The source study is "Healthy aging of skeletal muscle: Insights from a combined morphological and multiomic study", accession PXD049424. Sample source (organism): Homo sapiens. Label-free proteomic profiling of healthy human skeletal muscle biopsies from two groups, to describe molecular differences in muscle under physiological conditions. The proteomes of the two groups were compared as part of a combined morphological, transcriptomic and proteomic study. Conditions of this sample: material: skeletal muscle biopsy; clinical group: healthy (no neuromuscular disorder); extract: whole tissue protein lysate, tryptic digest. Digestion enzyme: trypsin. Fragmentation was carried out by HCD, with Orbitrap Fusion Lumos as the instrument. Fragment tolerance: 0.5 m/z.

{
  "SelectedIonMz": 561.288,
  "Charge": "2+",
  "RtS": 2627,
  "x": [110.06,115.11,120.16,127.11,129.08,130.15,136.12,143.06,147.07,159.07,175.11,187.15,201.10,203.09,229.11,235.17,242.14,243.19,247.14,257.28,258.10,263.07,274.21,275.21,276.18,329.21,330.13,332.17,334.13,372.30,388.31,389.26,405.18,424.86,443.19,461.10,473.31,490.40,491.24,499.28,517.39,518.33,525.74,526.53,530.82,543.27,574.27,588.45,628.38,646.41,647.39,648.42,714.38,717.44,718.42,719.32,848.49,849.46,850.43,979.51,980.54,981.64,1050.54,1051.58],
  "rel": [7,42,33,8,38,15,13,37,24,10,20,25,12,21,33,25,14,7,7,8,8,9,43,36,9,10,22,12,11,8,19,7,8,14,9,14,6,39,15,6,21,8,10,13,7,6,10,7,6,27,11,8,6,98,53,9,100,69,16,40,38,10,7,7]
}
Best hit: AAMMAEELKK
ID confidence: 99%
Modifications: none | Molecular formula: C47H84N12O15S2 | Explained intensity: 57% | Cleavages seen: 8 of 9 | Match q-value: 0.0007 | Measured neutral mass: 1120.561 Da | Termini: one end was not made by the enzyme | Stretches of unproven order: L8-K9
Marked peaks: 848.49 [y7], 717.44 [y6], 849.46 [y7 isotope], 718.42 [y6 isotope], 274.21 [b3], 115.11 [a2], 979.51 [y8], 490.40 [y8++], 129.08 [y1-H2O], 143.06 [b2], 646.41 [y5], 147.07 [y1], 517.39 [y4], 388.31 [y3], 424.86 [y7++], 647.39 [y5 isotope], 525.74 [y9++], 518.33 [y4 isotope], 405.18 [b4], 257.28 [y2-H2O], 1050.54 [y9], 389.26 [y3 isotope], 499.28 [y4-H2O], 628.38 [y5-H2O]